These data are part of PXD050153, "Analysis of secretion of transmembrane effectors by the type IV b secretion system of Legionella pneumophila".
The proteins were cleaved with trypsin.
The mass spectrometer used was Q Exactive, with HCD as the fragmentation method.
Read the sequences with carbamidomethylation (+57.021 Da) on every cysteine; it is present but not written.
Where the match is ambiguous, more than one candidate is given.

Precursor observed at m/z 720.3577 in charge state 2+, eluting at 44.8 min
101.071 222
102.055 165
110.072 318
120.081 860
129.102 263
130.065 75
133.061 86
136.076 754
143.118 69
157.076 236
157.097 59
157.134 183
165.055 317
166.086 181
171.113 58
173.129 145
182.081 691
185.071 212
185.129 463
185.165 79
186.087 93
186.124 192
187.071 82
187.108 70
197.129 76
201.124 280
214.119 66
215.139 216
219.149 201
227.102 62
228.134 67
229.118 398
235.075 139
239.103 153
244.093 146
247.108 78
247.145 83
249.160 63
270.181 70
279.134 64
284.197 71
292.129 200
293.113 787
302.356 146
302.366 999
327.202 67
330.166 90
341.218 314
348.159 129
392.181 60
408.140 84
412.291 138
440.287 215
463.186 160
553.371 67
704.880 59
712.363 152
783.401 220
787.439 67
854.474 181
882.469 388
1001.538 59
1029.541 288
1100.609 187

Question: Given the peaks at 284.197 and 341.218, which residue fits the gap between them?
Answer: Delta = 57.021; match: glycine (G) (residue mass 57.021).

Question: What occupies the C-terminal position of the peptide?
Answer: Tyrosine, symbol Y.

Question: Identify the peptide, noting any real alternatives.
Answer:
* LAVGVLSM[Oxidation]IDDQY (confidence 99%)

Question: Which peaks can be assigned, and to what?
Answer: 101.071 (immonium Q), 136.076 (immonium Y), 157.134 (a2), 182.081 (y1), 185.129 (b2), 228.134 (AVG internal), 270.181 (GVL internal), 284.197 (b3), 292.129 (y2-18), 293.113 (y2-17), 327.202 (AVGV internal), 341.218 (b4), 348.159 (LSM[Oxidation] internal), 408.140 (y3-17), 412.291 (a5), 440.287 (b5), 463.186 (SM[Oxidation]ID internal), 553.371 (b6), 787.439 (b8)

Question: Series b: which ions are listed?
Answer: b2, b3, b4, b5, b6 and b8.

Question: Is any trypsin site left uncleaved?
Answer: No site was missed.